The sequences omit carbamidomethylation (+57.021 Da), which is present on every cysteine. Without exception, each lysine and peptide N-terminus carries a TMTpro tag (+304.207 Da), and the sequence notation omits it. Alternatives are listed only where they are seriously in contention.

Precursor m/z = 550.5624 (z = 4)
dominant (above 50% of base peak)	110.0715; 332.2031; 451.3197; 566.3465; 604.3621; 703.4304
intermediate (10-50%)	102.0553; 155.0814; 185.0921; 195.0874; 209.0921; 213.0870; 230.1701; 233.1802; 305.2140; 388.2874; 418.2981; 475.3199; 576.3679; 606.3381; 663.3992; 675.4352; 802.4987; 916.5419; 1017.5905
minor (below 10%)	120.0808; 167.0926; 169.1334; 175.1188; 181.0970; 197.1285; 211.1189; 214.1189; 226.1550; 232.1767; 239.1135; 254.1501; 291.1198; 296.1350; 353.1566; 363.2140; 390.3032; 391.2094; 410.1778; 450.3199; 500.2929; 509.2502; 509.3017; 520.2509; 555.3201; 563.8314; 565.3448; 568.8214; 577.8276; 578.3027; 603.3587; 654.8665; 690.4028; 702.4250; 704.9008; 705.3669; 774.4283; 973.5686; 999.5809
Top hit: LGEVVNTHGPVEPDK (prob. 0.99)
Modified residues: only the fixed ones | Formula: C85[13C]14H161N21[15N]4O30 | Precursor error: +0.6 ppm | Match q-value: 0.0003 | Protein: Glycylpeptide N-tetradecanoyltransferase 1 (NMT1, P30419) | Location: 128-142 | Stretches of unproven order: V11-E12
Peak annotations: 604.3621: b3, 566.3465: y2, 110.0715: imm. H, 451.3197: y1, 703.4304: b4, 332.2031: y3++, 663.3992: y3, 102.0553: imm. E, 802.4987: b5, 606.3381: b9++, 305.2140: intact tag, 418.2981: b1, 916.5419: b6, 475.3199: b2, 1017.5905: b7, 195.0874: HG internal, 576.3679: a3, 155.0814: GP internal, 185.0921: PD-CO internal, 213.0870: PD internal, 675.4352: a4, 999.5809: b7-H2O, 169.1334: PV-CO internal, 390.3032: a1, 410.1778: NTHG internal, 254.1501: GPV internal, 239.1135: TH internal, 577.8276: b8++, 774.4283: y4-H2O, 167.0926: HG-CO internal, 296.1350: THG internal, 197.1285: PV internal, 353.1566: NTH internal, 568.8214: b8-H2O++, 214.1189: VN internal, 391.2094: HGPV internal, 211.1189: TH-CO internal, 654.8665: b10++

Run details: The sample material stems from Homo sapiens. The sample: strain: HEK293; material: cells; fraction: 8. Protein digestion was performed with trypsin. Acquisition details: instrument Q Exactive, fragmentation HCD.